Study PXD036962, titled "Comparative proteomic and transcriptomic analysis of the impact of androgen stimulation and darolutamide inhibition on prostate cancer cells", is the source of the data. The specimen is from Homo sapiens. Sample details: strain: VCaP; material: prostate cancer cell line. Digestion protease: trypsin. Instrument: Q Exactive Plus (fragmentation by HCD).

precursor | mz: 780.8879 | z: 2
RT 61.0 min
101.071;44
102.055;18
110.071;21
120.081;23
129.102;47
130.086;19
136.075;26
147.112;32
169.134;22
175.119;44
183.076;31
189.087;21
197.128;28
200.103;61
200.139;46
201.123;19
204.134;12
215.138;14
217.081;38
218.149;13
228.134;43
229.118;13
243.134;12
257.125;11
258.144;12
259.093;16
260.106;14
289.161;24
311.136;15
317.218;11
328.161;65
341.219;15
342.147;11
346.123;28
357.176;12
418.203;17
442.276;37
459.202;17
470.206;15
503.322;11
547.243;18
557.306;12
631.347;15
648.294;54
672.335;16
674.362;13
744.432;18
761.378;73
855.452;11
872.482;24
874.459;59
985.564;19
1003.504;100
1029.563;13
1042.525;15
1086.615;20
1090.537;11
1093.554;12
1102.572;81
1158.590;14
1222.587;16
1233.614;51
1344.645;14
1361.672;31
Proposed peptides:
  AQQMVEILTEENR (near certain)
Formula: C64H109N19O24S; Explained intensity: 57%; Bond coverage: 11 of 12; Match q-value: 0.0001; Measured neutral mass: 1559.761 Da; Order not fixed by the main ion series: A1-Q2
Assigned peaks:
101.071;44 imm. Q
102.055;18 imm. E
110.071;21 unknown
120.081;23 unknown
129.102;47 unknown
130.086;19 unknown
136.075;26 unknown
147.112;32 unknown
169.134;22 unknown
175.119;44 y1
183.076;31 b2-NH3
189.087;21 unknown
197.128;28 int(LT-H2O)
200.103;61 b2
200.139;46 unknown
201.123;19 int(VE-CO)
204.134;12 unknown
215.138;14 int(LT)
217.081;38 unknown
218.149;13 unknown
228.134;43 unknown
229.118;13 int(VE)
243.134;12 int(EI)
257.125;11 int(QQ)
258.144;12 unknown
259.093;16 int(EE)
260.106;14 int(QM)
289.161;24 y2
311.136;15 b3-NH3
317.218;11 unknown
328.161;65 b3
341.219;15 unknown
342.147;11 unknown
346.123;28 unknown
357.176;12 unknown
418.203;17 y3
442.276;37 unknown
459.202;17 b4
470.206;15 unknown
503.322;11 unknown
547.243;18 y4
557.306;12 unknown
631.347;15 unknown
648.294;54 y5
672.335;16 y11-H2O^2+
674.362;13 unknown
744.432;18 unknown
761.378;73 y6
855.452;11 unknown
872.482;24 unknown
874.459;59 y7
985.564;19 unknown
1003.504;100 y8
1029.563;13 unknown
1042.525;15 unknown
1086.615;20 unknown
1090.537;11 unknown
1093.554;12 unknown
1102.572;81 y9
1158.590;14 unknown
1222.587;16 unknown
1233.614;51 y10
1344.645;14 y11-NH3
1361.672;31 y11